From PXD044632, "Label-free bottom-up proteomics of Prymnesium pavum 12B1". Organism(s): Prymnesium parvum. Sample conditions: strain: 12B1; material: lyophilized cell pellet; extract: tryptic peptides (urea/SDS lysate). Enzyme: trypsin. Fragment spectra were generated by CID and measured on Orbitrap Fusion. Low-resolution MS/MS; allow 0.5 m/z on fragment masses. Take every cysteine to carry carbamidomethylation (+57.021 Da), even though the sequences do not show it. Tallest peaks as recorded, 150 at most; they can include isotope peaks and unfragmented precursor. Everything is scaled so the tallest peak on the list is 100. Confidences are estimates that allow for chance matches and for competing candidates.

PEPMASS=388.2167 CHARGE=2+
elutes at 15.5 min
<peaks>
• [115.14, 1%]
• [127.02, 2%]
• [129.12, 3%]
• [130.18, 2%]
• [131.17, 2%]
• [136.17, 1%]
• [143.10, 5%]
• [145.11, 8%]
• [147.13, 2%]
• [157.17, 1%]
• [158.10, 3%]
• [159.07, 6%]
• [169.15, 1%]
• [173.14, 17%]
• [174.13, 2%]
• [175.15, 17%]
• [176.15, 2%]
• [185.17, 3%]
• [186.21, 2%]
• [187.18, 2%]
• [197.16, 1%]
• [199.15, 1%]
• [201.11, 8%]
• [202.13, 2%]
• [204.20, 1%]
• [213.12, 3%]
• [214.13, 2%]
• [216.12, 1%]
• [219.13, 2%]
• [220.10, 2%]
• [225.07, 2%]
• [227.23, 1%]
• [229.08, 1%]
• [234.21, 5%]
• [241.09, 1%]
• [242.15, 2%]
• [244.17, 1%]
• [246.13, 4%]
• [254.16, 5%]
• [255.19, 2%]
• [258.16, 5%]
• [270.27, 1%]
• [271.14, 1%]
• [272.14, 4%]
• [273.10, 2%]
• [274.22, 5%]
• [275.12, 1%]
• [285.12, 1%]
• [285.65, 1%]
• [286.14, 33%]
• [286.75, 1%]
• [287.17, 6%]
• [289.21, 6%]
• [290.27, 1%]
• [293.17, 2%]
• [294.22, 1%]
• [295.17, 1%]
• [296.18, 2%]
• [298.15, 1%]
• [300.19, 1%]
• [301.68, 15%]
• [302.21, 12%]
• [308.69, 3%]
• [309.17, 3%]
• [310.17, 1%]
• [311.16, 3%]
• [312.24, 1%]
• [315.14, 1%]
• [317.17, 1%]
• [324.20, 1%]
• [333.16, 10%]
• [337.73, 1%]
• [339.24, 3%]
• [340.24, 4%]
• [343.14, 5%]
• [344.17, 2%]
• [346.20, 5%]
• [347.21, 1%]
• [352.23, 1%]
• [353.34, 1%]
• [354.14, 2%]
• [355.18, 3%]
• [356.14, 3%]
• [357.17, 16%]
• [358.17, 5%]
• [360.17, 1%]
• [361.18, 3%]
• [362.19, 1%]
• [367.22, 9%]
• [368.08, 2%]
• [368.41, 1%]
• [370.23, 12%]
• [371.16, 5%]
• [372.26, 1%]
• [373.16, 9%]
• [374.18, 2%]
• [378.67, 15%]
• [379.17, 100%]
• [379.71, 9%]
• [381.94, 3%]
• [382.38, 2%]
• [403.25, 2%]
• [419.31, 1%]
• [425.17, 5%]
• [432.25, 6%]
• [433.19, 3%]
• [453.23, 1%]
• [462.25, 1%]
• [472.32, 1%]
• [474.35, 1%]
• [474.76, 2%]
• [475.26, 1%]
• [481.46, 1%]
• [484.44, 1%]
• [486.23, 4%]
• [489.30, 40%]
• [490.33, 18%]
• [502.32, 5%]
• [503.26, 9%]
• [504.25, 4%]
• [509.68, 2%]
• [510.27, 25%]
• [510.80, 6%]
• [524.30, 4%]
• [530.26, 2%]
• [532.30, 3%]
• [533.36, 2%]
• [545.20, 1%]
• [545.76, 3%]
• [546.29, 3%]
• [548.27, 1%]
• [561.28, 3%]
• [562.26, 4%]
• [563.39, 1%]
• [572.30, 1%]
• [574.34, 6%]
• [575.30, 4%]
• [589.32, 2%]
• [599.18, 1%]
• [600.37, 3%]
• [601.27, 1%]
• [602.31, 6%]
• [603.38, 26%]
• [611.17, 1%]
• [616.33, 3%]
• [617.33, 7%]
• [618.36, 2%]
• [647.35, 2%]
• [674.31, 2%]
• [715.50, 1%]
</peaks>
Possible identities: {"TATVEVR": "fair", "TAVTEVR": "speculative"}
Neutral mass: 774.419 Da
Peak assignments for the first candidate:
m/z 145.11: a2
m/z 173.14: b2
m/z 175.15: y1
m/z 246.13: a3
m/z 302.21: y5++
m/z 355.18: b4-H2O
m/z 373.16: b4
m/z 374.18: b4 isotope
m/z 379.17: prec-H2O++
m/z 403.25: y3
m/z 603.38: y5
m/z 674.31: y6